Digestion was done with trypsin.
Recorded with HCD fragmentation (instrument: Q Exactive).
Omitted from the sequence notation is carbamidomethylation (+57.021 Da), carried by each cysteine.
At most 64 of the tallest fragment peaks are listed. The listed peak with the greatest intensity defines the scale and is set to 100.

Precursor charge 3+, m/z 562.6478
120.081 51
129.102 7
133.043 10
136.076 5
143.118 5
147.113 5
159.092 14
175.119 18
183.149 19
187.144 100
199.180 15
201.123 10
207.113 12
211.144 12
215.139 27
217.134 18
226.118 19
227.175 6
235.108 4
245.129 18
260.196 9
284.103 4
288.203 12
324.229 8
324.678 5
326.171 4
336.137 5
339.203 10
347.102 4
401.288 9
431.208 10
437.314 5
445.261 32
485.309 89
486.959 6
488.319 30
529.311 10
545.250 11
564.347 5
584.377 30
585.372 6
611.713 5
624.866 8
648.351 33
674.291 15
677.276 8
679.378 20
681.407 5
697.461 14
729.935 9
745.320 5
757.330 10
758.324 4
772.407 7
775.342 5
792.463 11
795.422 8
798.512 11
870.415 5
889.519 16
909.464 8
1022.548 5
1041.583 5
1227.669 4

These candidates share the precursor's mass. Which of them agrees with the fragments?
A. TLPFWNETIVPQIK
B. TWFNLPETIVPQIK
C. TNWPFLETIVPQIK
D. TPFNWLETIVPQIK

A, which is TLPFWNETIVPQIK.

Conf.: 0.99
Annotation: 120.081 [imm. F]; 129.102 [y1-H2O]; 147.113 [y1]; 159.092 [imm. W]; 183.149 [int(LP-CO)]; 187.144 [a2]; 211.144 [int(LP)]; 215.139 [b2]; 217.134 [int(PF-CO)]; 226.118 [int(PQ)]; 245.129 [int(PF)]; 260.196 [y2]; 339.203 [int(PQI)]; 431.208 [int(PFW)]; 485.309 [y4]; 545.250 [int(PFWN)]; 584.377 [y5]; 674.291 [int(PFWNE)]; 697.461 [y6]; 775.342 [int(PFWNET)]; 798.512 [y7]; 870.415 [b7-H2O]; 1041.583 [y9]; 1227.669 [y10]